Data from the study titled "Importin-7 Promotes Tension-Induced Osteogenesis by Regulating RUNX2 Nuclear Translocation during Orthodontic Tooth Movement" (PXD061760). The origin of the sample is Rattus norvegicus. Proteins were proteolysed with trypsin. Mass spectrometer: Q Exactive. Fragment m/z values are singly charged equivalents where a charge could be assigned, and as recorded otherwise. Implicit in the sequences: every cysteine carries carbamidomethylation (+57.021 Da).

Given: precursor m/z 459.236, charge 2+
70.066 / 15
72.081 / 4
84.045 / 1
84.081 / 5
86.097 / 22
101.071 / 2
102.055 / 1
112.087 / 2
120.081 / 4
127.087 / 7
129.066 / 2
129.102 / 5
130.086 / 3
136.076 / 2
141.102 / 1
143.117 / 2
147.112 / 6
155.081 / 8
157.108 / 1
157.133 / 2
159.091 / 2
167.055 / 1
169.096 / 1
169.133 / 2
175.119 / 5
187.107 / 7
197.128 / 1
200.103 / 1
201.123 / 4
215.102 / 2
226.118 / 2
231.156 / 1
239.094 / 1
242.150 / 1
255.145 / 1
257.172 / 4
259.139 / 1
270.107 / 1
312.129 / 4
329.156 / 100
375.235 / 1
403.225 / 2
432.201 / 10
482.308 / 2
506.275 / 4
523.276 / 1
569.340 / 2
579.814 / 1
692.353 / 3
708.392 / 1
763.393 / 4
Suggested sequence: GPAWMVTR (0.80)
Precursor neutral mass: 916.457 Da
Fragment ions: immonium P 70.066; immonium V 72.081; immonium R-NH3 112.087; a2 127.087; b2 155.081; y1-H2O 157.108; immonium W 159.091; y1 175.119; b3 226.118; y2-NH3 259.139; y3 375.235; y4 506.275; y5 692.353; y6 763.393